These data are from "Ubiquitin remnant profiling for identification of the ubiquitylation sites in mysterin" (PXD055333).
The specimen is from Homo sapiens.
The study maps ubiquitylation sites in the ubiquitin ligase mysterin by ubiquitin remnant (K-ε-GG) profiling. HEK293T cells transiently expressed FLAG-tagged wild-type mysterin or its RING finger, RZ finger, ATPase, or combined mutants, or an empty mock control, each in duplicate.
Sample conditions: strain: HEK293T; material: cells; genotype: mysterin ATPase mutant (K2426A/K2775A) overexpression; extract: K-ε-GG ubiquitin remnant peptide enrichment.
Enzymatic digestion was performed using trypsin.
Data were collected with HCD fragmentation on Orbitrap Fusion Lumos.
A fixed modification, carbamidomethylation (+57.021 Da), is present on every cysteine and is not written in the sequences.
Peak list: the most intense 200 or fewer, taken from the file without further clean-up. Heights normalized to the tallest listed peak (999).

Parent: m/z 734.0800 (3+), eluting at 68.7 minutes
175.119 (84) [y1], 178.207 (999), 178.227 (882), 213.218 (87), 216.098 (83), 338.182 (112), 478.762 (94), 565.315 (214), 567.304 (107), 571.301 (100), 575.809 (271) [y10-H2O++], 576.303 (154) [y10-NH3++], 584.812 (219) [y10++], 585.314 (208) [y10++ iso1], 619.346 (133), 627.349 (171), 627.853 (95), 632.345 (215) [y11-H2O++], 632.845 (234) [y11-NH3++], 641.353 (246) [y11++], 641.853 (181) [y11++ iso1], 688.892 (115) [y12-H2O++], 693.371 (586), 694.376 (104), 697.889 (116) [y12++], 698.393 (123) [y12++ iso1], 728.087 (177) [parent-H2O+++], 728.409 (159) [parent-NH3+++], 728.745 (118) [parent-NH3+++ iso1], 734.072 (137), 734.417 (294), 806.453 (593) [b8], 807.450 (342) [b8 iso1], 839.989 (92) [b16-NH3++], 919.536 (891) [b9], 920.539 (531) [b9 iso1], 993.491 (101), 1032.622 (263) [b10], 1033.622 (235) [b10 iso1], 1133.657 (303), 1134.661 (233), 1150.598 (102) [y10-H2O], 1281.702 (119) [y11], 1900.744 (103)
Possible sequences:
#1 LPAELGPQLLHKIIDGICGR, weak